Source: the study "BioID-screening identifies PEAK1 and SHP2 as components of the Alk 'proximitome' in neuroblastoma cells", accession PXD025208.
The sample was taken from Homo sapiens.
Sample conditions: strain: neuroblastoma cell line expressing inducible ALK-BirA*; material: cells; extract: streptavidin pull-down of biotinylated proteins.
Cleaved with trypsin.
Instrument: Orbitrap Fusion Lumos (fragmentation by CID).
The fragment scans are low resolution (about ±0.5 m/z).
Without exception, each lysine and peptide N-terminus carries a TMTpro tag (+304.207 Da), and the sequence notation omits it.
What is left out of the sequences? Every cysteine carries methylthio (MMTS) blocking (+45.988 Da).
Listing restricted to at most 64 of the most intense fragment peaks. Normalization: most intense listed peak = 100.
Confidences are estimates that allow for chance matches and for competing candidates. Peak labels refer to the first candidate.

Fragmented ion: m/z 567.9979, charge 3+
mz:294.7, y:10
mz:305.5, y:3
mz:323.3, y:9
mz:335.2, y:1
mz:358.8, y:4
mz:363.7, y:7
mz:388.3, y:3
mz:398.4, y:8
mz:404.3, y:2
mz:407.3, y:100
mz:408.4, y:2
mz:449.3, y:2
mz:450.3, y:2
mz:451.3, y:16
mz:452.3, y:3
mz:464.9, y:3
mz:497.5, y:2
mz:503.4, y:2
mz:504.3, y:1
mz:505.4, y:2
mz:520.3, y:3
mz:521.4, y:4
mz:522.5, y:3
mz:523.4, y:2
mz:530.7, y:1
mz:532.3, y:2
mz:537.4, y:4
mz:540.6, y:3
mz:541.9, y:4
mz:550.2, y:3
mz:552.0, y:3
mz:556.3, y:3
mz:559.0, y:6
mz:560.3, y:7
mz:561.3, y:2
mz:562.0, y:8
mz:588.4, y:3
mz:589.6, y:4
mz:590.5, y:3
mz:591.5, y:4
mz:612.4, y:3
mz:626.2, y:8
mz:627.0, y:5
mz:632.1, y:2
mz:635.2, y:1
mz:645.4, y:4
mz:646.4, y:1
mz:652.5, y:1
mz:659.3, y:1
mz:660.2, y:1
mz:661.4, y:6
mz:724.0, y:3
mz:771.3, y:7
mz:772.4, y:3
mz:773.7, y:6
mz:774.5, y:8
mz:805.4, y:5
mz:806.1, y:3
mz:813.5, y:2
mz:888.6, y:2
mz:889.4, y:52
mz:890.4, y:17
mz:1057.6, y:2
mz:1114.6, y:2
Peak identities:
m/z 451.3: y1
m/z 588.4: y2
m/z 294.7: y2++
m/z 645.4: y3
m/z 323.3: y3++
m/z 358.8: y4++
m/z 813.5: y5
m/z 407.3: y5++
m/z 464.9: y6++
m/z 521.4: y7++
m/z 404.3: b1
m/z 532.3: b2
m/z 661.4: b3
m/z 774.5: b4
m/z 889.4: b5
m/z 1057.6: b7
m/z 1114.6: b8
m/z 398.4: y5-H2O++
m/z 562.0: precursor-H2O+++
m/z 452.3: y1 iso1
m/z 646.4: y3 iso1
m/z 890.4: b5 iso1
Top hit: VQELDPAGHK
Confidence: 99%
Formula: C63[13C]14H126N16[15N]4O22
Calculated mass: 1700.9707 Da
Share of listed intensity explained: 67%
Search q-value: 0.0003
Neutral mass: 1700.972 Da